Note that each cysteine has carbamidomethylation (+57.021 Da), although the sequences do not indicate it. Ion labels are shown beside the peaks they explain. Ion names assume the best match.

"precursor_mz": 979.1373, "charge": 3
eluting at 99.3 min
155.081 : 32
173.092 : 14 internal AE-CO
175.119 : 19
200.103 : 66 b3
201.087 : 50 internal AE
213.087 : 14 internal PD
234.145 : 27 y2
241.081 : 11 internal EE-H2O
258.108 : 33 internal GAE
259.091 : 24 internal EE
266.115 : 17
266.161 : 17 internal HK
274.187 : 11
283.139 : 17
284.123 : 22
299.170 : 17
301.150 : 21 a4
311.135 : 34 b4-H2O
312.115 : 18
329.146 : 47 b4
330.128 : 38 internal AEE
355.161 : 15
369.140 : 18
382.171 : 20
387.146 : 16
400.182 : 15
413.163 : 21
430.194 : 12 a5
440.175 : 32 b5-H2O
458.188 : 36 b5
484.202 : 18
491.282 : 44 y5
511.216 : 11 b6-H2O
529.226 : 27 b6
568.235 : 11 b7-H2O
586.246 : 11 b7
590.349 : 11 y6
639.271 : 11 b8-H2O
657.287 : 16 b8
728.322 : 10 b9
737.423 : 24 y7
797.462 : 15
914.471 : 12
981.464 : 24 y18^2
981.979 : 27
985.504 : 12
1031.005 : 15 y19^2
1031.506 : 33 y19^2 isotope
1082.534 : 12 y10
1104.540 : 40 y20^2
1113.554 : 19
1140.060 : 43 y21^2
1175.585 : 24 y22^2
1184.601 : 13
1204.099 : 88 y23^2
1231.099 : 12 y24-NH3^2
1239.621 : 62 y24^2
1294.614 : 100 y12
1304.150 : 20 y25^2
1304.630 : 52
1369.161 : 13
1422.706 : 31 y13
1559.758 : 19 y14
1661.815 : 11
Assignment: AGAEEAGAAFVAETTHKPDETDFVGSLSK
Confidence in the match: 0.99
Elemental formula: C127H195N33O47
Theoretical neutral mass: 2934.3883 Da
Mass error: +0.6 ppm
Share of listed intensity explained: 72%
Cleavages seen: 17 of 28
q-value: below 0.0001
Protein's organism: Ruegeria pomeroyi
Order not shown by the fragments: A1-A3, A12-T15, P18-D19, E20-D22, G25-L27, S28-K29

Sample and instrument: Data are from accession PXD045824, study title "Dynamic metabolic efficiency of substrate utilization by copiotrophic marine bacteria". Species listed for the study: Alteromonas macleodii and Ruegeria pomeroyi DSS-3. The digesting enzyme was trypsin. Instrument: Orbitrap Fusion.